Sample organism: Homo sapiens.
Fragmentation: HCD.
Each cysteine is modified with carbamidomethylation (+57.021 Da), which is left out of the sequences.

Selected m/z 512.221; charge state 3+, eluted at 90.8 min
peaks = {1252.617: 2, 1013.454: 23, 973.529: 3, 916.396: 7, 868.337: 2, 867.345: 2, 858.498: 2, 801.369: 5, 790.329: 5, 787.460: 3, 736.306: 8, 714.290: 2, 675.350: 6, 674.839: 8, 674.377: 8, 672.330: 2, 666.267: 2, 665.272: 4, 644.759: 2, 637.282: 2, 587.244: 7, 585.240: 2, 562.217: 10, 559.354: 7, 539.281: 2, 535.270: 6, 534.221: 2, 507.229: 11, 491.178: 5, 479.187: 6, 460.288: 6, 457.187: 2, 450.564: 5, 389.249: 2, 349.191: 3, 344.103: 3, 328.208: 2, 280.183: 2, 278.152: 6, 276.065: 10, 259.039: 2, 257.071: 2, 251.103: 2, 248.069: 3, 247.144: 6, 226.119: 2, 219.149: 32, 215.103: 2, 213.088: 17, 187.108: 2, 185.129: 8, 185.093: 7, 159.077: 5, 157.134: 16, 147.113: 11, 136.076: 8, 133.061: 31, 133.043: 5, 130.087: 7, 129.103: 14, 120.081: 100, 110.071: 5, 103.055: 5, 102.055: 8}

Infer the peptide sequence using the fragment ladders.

Given a precursor m/z of 512.221 and a charge of 3+, the neutral mass equals 1533.641 Da.

y-ion series, C-terminus onward, starting at 19.018 (water plus a proton):
y1 147.113: +128.095 = K
y2 278.152: +131.039 = M
y3 349.191: +71.039 = A
y4 535.270: +186.079 = W
y5 672.330: +137.060 = H
y6 801.369: +129.039 = E
y7 916.396: +115.027 = D
y8 1013.454: +97.058 = P
Going from the last y ion to the whole peptide (MH+): 521.19 = residues not identified by this step

The steps fix (521.19 Da)PDEHWAMK, where a mass stands for residues that they leave open.

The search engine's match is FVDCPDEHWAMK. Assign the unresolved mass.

521.19 Da is FVDC[Carbamidomethyl], whose residues add up to 521.194.
Whole peptide: calculated 1533.638 Da, measured 1533.641.

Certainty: 99%
Explained peaks: 102.055 = Imm-E, 110.071 = Imm-H, 120.081 = Imm-F, 129.103 = y1-18, 130.087 = y1-17, 133.043 = Imm-C(cam), 147.113 = y1, 185.093 = internal PD-28, 187.108 = internal VD-28, 213.088 = internal PD, 215.103 = internal VD, 219.149 = a2, 247.144 = b2, 248.069 = internal DC-28, 276.065 = internal DC, 278.152 = y2, 349.191 = y3, 479.187 = internal PDEH, 507.229 = y8^2, 535.270 = y4, 587.244 = y9^2, 644.759 = y10^2, 665.272 = internal PDEHW, 672.330 = y5, 736.306 = internal PDEHWA, 801.369 = y6, 916.396 = y7, 1013.454 = y8